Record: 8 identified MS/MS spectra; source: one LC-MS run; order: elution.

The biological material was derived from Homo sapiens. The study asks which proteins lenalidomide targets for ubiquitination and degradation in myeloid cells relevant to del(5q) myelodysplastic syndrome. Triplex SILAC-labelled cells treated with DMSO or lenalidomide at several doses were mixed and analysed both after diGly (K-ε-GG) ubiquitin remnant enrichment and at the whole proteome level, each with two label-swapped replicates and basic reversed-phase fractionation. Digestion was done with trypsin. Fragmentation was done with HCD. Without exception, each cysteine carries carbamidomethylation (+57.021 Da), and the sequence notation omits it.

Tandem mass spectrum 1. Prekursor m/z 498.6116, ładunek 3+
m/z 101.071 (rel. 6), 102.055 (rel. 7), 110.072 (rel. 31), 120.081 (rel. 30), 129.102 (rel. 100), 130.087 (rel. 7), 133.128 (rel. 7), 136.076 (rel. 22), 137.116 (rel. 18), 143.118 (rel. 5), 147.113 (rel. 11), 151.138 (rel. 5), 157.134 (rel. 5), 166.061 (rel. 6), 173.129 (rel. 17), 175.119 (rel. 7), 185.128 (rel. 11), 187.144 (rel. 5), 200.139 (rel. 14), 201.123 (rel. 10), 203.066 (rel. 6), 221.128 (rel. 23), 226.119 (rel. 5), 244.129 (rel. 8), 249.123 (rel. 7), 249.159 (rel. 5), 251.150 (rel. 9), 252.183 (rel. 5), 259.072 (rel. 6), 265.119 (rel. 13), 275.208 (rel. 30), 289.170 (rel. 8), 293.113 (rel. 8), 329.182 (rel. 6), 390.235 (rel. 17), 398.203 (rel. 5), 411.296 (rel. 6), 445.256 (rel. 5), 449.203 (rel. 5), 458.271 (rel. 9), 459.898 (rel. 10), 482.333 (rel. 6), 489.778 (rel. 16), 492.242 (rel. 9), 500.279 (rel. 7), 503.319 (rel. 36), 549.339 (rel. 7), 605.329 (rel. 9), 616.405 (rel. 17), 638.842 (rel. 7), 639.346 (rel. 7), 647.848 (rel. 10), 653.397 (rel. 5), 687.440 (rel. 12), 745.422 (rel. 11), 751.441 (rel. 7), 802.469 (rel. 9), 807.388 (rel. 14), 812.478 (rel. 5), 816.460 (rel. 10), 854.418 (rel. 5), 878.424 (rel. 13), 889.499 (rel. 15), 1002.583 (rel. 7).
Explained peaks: y1 = 147.113, y2 = 275.208, y3 = 390.235, y4 = 503.319, y5 = 616.405, y6 = 687.440, y7 = 802.469, y8 = 889.499, y8(2+) = 445.256, y9 = 1002.583, y11(2+) = 647.848, b2 = 200.139, b3 = 329.182, b4 = 492.242, b5 = 605.329, b7 = 807.388, b8 = 878.424, y1-H2O = 129.102, y1-NH3 = 130.087, y11-H2O(2+) = 638.842, immonium E = 102.055, immonium Y = 136.076, y11-H2O(2+) iso1 = 639.346
Call: AKEYLSDALLDKK 99%
Modified residues: none
Molecular formula: C67H112N16O22
Intensity explained: 51%

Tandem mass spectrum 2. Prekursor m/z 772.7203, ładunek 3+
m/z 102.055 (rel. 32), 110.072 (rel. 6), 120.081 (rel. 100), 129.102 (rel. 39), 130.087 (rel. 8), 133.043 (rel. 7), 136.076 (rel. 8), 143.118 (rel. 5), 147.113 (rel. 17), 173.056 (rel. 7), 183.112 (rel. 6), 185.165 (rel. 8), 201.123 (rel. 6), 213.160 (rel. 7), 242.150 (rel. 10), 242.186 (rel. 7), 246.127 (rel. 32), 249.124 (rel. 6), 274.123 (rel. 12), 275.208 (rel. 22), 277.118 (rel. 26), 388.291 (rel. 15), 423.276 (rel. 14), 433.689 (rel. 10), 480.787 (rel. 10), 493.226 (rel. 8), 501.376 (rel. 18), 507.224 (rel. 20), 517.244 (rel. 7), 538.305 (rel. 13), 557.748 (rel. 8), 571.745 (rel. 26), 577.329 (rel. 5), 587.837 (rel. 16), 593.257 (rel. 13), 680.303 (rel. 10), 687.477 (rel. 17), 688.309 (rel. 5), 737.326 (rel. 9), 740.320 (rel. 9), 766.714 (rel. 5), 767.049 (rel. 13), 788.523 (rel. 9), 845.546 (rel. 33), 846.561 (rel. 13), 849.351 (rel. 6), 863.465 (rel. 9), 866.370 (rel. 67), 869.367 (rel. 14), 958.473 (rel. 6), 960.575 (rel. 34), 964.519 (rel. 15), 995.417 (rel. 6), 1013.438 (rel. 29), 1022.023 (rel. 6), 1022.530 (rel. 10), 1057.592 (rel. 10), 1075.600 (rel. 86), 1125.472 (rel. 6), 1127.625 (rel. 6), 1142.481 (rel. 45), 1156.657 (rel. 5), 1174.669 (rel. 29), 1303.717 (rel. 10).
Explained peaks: y1 = 147.113, y2 = 275.208, y3 = 388.291, y4 = 501.376, y6 = 687.477, y7 = 788.523, y8 = 845.546, y8(2+) = 423.276, y9 = 960.575, y9(2+) = 480.787, y10 = 1075.600, y10(2+) = 538.305, y11 = 1174.669, y11(2+) = 587.837, y12 = 1303.717, y18(2+) = 1022.023, b2 = 274.123, b4 = 517.244, b5 = 680.303, b6 = 737.326, b7 = 866.370, b7(2+) = 433.689, b8 = 1013.438, b8(2+) = 507.224, b9 = 1142.481, b9(2+) = 571.745, y1-H2O = 129.102, y1-NH3 = 130.087, y10-H2O = 1057.592, y11-H2O = 1156.657, b7-NH3 = 849.351, a1 = 133.043, a2 = 246.127, precursor-H2O(3+) = 766.714, precursor-NH3(3+) = 767.049, internal DG = 173.056, internal VL-CO = 185.165, internal VL = 213.160, internal LK = 242.186, internal EF-CO = 249.124, internal EF = 277.118, immonium E = 102.055, immonium F = 120.081, immonium Y = 136.076, y18(2+) iso1 = 1022.530
Call: CLKDYGEFEVDDGTSVLLKK 99%
Modified residues: only the fixed ones
Molecular formula: C102H162N24O35S
Intensity explained: 85%

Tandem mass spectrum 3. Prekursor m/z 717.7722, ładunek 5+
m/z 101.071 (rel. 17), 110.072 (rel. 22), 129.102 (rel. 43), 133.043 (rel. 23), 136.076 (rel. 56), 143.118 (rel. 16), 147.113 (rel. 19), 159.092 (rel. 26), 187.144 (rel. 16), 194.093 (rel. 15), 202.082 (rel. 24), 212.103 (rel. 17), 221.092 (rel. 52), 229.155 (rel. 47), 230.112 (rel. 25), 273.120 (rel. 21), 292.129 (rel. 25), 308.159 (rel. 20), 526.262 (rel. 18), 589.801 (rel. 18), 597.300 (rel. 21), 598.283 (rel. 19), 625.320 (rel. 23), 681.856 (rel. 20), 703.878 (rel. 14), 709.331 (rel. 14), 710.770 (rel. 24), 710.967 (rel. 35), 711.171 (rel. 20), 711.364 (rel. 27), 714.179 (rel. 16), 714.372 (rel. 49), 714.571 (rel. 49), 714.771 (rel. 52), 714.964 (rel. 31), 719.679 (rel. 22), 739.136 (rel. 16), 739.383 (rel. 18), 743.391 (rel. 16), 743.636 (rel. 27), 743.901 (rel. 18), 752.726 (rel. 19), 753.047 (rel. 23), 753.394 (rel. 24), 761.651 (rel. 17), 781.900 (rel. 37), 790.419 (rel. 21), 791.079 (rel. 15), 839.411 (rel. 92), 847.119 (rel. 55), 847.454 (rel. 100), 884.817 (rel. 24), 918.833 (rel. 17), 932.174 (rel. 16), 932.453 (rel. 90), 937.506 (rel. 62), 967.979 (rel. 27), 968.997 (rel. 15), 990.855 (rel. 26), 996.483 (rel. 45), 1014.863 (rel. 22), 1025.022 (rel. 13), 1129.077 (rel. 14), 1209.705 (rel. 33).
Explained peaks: y1 = 147.113, y17(2+) = 967.979, y20(3+) = 752.726, y21(3+) = 790.419, y23(3+) = 847.119, y24(3+) = 884.817, y26(3+) = 937.506, y27(3+) = 990.855, b2 = 230.112, y1-H2O = 129.102, b2-H2O = 212.103, b5-H2O = 526.262, b6-H2O = 597.300, b6-NH3 = 598.283, a1 = 101.071, precursor-H2O(5+) = 714.179, precursor-NH3(5+) = 714.372, internal SNA = 273.120, immonium H = 110.072, immonium C(cam) = 133.043, precursor-NH3(5+) iso1 = 714.571, precursor-NH3(5+) iso2 = 714.771, y23(3+) iso1 = 847.454
Call: QTISNACGTIGLIHAIANNKDKMHFESGSTLKK 90%
Modified residues: only the fixed ones
Molecular formula: C153H254N46O49S2
Intensity explained: 40%

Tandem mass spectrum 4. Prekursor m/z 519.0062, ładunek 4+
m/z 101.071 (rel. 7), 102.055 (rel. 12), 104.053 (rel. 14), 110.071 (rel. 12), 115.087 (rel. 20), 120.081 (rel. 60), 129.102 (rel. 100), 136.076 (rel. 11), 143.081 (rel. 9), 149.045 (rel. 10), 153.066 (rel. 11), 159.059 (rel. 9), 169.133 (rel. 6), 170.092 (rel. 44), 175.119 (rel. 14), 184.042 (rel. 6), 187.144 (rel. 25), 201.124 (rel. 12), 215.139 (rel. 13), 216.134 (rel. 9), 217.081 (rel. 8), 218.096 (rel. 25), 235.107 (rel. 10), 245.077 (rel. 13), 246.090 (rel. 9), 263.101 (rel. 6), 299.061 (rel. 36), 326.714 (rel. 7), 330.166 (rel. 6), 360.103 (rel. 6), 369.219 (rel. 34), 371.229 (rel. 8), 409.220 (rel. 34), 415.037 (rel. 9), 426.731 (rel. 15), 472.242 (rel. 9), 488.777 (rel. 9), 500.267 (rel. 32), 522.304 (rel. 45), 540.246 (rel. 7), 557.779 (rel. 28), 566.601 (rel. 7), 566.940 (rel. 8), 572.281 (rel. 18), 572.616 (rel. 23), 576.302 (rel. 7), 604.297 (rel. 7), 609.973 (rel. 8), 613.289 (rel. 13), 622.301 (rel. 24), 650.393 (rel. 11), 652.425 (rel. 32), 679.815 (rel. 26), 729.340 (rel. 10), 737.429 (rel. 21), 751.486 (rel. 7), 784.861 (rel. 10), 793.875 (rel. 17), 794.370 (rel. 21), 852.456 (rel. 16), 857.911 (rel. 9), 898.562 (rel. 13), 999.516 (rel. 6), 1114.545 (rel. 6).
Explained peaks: y1 = 175.119, y3 = 409.220, y4 = 522.304, y5 = 650.393, y6 = 737.429, y6(2+) = 369.219, y7 = 852.456, y7(2+) = 426.731, y8 = 999.516, y8(2+) = 500.267, y9 = 1114.545, y9(2+) = 557.779, y10(2+) = 622.301, y11(2+) = 679.815, y12(2+) = 729.340, y13(2+) = 793.875, y14(2+) = 857.911, y14(3+) = 572.281, y15(3+) = 609.973, b2 = 246.090, y10-H2O(2+) = 613.289, y13-H2O(2+) = 784.861, a2 = 218.096, internal LS = 201.124, internal SK = 216.134, internal DE-CO = 217.081, internal SF = 235.107, internal DE = 245.077, internal DF = 263.101, internal DED = 360.103, internal IKE = 371.229, internal KEVD = 472.242, immonium E = 102.055, immonium M = 104.053, immonium F = 120.081, y14(3+) iso1 = 572.616, y13(2+) iso1 = 794.370
Call: NMIKEVDEDFDSKLSFR 99%
Modified residues: none
Molecular formula: C90H141N23O31S
Intensity explained: 60%

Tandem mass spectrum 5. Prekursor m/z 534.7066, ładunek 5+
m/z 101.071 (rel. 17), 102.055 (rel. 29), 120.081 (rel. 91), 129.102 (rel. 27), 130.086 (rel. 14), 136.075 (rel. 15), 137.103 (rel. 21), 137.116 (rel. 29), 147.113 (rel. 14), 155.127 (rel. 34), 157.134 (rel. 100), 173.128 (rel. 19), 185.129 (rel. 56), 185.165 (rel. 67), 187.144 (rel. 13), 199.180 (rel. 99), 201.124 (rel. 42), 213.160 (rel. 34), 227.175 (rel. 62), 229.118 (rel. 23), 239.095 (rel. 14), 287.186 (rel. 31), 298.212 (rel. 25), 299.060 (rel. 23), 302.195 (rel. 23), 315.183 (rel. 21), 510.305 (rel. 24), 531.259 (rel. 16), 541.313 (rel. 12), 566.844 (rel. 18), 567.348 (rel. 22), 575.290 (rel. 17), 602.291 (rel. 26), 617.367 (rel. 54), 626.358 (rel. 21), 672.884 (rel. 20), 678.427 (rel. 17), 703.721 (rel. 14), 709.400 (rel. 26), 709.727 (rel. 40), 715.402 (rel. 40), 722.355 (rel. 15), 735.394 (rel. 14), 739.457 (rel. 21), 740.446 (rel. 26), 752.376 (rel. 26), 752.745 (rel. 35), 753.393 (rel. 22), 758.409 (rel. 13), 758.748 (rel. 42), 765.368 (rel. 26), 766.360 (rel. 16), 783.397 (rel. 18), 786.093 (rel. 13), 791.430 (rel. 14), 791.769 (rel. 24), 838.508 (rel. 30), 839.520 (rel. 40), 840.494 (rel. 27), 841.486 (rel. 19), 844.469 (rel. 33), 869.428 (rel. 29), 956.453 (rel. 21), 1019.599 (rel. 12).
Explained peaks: y1 = 147.113, y5 = 678.427, y8 = 1019.599, y8(2+) = 510.305, y9(2+) = 566.844, y10(2+) = 617.367, y18(3+) = 715.402, y19(3+) = 758.409, y20(3+) = 791.430, b2 = 185.129, b3 = 298.212, y1-H2O = 129.102, y1-NH3 = 130.086, y11-NH3(2+) = 672.884, a2 = 157.134, immonium Q = 101.071, immonium E = 102.055, immonium F = 120.081, y9(2+) iso1 = 567.348, y20(3+) iso1 = 791.769
Call: ALIVEPSRELAEQTLNNIKQFKK 90%
Modified residues: none
Molecular formula: C119H201N33O36
Intensity explained: 34%

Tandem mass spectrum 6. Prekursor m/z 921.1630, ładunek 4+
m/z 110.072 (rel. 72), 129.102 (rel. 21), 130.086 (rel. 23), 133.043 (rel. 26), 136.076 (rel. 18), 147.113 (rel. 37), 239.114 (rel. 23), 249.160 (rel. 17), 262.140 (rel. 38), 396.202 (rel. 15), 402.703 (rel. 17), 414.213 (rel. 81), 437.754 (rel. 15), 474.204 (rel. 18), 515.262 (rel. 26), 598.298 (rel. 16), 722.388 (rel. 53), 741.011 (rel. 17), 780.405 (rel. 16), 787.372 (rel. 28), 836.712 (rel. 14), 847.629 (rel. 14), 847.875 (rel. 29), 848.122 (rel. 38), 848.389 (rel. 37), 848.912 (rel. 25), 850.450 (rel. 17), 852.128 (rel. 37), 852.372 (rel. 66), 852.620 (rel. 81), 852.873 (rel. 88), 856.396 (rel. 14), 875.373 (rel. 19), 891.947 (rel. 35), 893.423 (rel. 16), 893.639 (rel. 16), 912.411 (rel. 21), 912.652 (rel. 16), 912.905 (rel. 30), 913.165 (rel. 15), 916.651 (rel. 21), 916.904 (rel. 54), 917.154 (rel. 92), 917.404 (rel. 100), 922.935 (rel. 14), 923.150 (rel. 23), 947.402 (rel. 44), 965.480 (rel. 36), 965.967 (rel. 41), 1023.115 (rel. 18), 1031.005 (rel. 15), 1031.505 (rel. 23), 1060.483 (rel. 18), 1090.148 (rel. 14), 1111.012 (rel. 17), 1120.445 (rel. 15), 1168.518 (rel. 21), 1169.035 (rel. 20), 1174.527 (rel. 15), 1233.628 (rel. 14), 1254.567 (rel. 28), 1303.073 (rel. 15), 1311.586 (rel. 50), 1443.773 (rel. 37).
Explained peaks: y1 = 147.113, y2 = 262.140, y7(2+) = 437.754, y10 = 1233.628, y12 = 1443.773, y12(2+) = 722.388, y15(2+) = 891.947, y16(2+) = 965.480, y17(2+) = 1031.005, y18(2+) = 1111.012, y18(3+) = 741.011, y19(2+) = 1168.518, y21(2+) = 1254.567, y21(3+) = 836.712, y22(2+) = 1311.586, y23(3+) = 912.411, y28(3+) = 1090.148, y29(4+) = 852.128, b3 = 414.213, b4 = 515.262, b7 = 787.372, b8 = 947.402, b8(2+) = 474.204, b9 = 1060.483, b10 = 1174.527, y1-H2O = 129.102, y1-NH3 = 130.086, y22-NH3(2+) = 1303.073, b3-H2O = 396.202, b5-H2O = 598.298, a2 = 249.160, precursor-H2O(4+) = 916.651, precursor-NH3(4+) = 916.904, internal HT = 239.114, immonium H = 110.072, immonium C(cam) = 133.043, immonium Y = 136.076, y29(4+) iso1 = 852.372, y29(4+) iso2 = 852.620, y29(4+) iso3 = 852.873, precursor-NH3(4+) iso1 = 917.154, precursor-NH3(4+) iso2 = 917.404, y17(2+) iso1 = 1031.505
Call: LYHTTGNCINGDDCMFSHDPLTEETRELLDK 99%
Modified residues: only the fixed ones
Molecular formula: C154H237N43O56S3
Intensity explained: 77%

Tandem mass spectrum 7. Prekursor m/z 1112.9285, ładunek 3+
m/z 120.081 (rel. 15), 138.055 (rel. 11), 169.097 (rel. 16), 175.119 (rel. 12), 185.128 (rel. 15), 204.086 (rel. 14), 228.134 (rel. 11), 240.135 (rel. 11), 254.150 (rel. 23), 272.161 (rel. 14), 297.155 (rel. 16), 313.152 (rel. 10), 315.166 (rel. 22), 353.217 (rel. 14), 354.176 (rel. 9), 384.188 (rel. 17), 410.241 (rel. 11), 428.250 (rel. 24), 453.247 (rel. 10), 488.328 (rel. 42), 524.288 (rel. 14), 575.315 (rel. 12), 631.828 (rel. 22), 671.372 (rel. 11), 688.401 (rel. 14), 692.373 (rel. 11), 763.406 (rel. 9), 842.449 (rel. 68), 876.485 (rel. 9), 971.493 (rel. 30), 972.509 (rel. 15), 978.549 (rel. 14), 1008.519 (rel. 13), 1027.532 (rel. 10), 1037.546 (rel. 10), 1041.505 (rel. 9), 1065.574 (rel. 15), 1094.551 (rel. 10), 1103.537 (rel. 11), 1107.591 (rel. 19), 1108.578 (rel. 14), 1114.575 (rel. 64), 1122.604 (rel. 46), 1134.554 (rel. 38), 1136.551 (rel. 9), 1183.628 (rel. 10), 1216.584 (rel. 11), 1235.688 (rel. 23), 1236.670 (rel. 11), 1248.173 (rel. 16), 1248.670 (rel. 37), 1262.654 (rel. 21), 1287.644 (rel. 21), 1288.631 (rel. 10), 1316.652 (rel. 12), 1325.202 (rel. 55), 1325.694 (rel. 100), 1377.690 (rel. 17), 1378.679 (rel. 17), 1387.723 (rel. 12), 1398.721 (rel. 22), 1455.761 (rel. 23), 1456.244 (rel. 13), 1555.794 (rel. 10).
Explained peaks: y1 = 175.119, y8 = 842.449, y9 = 971.493, y10 = 1134.554, y11 = 1262.654, y11(2+) = 631.828, y12 = 1377.690, y18(2+) = 1008.519, y20(2+) = 1114.575, y24(2+) = 1325.202, y25(2+) = 1398.721, b2 = 228.134, b3 = 315.166, b4 = 428.250, b6 = 688.401, b21(2+) = 1183.628, b22(2+) = 1248.173, y24-NH3(2+) = 1316.652, b3-H2O = 297.155, b4-H2O = 410.241, b6-NH3 = 671.372, internal PA = 169.097, immonium F = 120.081, b22(2+) iso1 = 1248.670, y24(2+) iso1 = 1325.694
Call: LNSLLFPPARPDQVQGLIDKYEPSGINAQR 90%
Modified residues: none
Molecular formula: C149H238N42O45
Intensity explained: 54%

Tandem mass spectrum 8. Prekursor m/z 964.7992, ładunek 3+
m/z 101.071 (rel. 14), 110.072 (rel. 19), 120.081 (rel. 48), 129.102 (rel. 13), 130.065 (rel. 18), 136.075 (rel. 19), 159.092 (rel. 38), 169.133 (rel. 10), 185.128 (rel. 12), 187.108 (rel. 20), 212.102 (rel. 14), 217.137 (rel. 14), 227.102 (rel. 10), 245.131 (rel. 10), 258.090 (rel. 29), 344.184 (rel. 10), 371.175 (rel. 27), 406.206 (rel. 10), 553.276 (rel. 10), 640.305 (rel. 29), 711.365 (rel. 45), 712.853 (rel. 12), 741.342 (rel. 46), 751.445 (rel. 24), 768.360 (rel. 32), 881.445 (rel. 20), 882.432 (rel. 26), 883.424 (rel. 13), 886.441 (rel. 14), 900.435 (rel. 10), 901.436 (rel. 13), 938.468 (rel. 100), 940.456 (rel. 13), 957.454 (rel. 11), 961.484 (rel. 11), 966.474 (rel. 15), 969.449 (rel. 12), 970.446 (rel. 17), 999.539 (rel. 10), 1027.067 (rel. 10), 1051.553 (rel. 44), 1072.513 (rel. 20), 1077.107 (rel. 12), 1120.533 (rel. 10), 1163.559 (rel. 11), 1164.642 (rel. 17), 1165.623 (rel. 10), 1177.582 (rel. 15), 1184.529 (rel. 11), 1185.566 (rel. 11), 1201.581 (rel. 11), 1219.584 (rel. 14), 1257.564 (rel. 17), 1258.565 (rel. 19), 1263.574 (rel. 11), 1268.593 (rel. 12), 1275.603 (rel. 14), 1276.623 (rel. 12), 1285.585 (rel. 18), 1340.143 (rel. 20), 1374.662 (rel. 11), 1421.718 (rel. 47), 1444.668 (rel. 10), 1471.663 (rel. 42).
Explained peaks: y4 = 406.206, y5 = 553.276, y6 = 640.305, y7 = 768.360, y8 = 881.445, y9 = 938.468, y10 = 1051.553, y11 = 1164.642, y13 = 1421.718, y13(2+) = 711.365, b10 = 1184.529, b11 = 1285.585, b12 = 1471.663, b16-NH3(2+) = 969.449, a2 = 187.108, internal PN = 212.102, internal PE = 227.102, internal PC = 258.090, internal PCI = 371.175, immonium Q = 101.071, immonium F = 120.081, immonium W = 159.092
Call: DVPNNPERFDTWPCILGLQSFSSGR 90%
Modified residues: only the fixed ones
Molecular formula: C127H190N36O40S
Intensity explained: 51%